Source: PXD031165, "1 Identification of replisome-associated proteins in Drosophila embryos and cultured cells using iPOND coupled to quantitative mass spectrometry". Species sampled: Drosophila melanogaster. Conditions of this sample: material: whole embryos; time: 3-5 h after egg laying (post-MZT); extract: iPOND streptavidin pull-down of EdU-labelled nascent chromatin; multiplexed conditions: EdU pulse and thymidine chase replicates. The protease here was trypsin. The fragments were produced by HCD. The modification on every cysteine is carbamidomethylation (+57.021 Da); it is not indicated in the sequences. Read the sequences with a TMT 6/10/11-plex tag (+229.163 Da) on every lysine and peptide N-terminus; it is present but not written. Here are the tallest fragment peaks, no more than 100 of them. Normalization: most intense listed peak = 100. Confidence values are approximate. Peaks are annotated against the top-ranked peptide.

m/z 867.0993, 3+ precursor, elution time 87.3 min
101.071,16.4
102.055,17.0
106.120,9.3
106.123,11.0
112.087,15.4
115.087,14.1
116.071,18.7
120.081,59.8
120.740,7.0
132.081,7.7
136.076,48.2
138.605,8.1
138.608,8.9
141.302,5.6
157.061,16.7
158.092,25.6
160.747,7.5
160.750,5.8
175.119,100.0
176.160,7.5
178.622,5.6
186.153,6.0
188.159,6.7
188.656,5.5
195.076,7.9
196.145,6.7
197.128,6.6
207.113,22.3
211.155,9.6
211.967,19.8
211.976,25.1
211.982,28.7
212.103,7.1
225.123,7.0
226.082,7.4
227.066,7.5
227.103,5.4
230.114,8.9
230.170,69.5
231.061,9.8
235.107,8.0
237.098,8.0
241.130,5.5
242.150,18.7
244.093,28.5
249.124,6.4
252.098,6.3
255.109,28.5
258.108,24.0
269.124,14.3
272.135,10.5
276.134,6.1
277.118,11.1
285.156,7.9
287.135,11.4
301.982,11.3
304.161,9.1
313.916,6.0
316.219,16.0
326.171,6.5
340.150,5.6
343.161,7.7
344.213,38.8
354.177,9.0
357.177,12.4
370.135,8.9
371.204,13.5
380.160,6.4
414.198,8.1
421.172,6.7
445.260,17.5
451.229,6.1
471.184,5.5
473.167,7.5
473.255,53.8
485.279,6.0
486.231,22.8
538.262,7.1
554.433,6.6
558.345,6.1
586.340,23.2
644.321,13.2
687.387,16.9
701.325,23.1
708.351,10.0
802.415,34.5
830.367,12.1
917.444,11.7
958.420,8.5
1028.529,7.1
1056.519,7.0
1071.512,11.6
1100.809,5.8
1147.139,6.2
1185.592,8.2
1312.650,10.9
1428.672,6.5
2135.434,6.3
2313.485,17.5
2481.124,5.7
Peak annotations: 175.119 is y1 +R, 304.161 is y2 +E, 451.229 is y3 +F, 538.262 is y4 +S, 701.325 is y5 +Y, 830.367 is y6 +E, 958.420 is y7 +Q, 1071.512 is y8 +L, 1312.650 is y10 +QL, 344.213 is b1 +N, 473.255 is b2 +E, 586.340 is b3 +L, 687.387 is b4 +T, 802.415 is b5 +D, 917.444 is b6 +D, 644.321 is b9^2+ +RVD, 708.351 is b10^2+ +Q, 158.092 is y1-NH3, 287.135 is y2-NH3, 1056.519 is b7-NH3, 316.219 is a1, 445.260 is a2, 558.345 is a3, 207.113 is internal SF-CO, 230.114 is internal QE-CO, 231.061 is internal DD, 235.107 is internal SF, 242.150 is internal QL, 244.093 is internal DQ, 249.124 is internal FE-CO, 258.108 is internal QE, 272.135 is internal DR, 277.118 is internal FE, 343.161 is internal VDQ, 357.177 is internal DQL, 371.204 is internal DRV, 421.172 is internal QEY, 486.231 is internal DDRV, 101.071 is imm Q, 102.055 is imm E, 112.087 is imm R-NH3, 120.081 is imm F, 136.076 is imm Y, 230.170 is intact tag
What it could be:
1. NELTDDRVDQLLQEYSFER | high
Monoisotopic mass: 2598.2765 Da | Error: -0.2 ppm | Intensity explained: 64% | Cleavages seen: 16 of 18 | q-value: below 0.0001 | Protein's organism: Drosophila melanogaster